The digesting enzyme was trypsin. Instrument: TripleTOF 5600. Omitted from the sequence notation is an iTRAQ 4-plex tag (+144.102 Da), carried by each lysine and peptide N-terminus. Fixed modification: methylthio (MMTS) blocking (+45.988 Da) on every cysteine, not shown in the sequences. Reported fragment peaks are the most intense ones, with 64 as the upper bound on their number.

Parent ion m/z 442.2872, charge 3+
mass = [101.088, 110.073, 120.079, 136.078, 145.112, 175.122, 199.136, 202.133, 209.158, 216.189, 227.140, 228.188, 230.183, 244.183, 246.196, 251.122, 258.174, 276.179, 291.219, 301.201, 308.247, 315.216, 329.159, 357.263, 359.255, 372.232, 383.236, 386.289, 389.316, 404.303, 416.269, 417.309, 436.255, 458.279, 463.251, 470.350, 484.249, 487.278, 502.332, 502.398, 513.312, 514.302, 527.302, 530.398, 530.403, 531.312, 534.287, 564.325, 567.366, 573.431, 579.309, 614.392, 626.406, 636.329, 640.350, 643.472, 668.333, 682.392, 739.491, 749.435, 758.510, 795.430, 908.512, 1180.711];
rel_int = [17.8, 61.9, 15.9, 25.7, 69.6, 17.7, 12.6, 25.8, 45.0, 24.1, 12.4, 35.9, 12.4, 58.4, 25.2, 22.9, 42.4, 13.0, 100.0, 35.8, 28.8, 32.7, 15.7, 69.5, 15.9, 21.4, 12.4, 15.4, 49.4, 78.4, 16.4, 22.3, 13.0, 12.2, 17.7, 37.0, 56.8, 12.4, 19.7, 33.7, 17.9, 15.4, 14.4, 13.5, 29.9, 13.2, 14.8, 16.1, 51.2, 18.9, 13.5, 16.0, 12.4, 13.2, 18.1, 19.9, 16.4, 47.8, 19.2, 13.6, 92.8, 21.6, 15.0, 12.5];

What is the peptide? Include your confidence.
{"KLLDYLK": "very strong"}

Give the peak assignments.
136.08: imm(Y)
145.11: tag ion
209.16: b1++
291.22: y1
386.29: y2-H2O
389.32: a1
404.30: y2
417.31: b1
502.40: a2
530.40: b2
567.37: y3
643.47: b3
682.39: y4
758.51: b4

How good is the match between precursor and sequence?
The error is -7.1 ppm, given a calculated m/z of 442.2903.

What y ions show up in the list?
y1, y2, y3 and y4.